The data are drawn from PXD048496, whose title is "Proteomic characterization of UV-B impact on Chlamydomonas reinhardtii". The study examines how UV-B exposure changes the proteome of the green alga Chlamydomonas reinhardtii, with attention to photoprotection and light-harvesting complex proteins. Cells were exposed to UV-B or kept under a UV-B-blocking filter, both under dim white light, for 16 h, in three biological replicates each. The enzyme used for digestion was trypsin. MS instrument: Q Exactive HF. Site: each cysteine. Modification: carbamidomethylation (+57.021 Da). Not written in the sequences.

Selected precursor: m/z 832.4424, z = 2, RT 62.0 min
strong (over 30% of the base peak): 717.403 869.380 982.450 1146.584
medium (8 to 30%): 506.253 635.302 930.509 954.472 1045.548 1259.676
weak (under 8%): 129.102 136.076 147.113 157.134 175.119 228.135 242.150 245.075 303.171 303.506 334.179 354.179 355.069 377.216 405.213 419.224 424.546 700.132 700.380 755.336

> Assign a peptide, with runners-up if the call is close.
ALGYITDNVPFAVQR 0.99

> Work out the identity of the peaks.
1146.584 y10, 717.403 y6, 1259.676 y11, 930.509 y8, 1045.548 y9, 700.380 y6-NH3, 377.216 a4, 405.213 b4, 136.076 imm. Y, 242.150 b3, 175.119 y1, 334.179 int LGY, 228.135 int VQ, 157.134 a2

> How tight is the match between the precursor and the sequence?
Compared with the calculated m/z (832.4438), the error amounts to -1.6 ppm.

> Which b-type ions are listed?
b3 and b4.

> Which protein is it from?
Small-subunit processome Utp21 domain-containing protein (CHLRE_10g466250v5, A0A2K3DCA0), residues 17 to 31.

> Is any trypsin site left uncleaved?
Zero missed sites.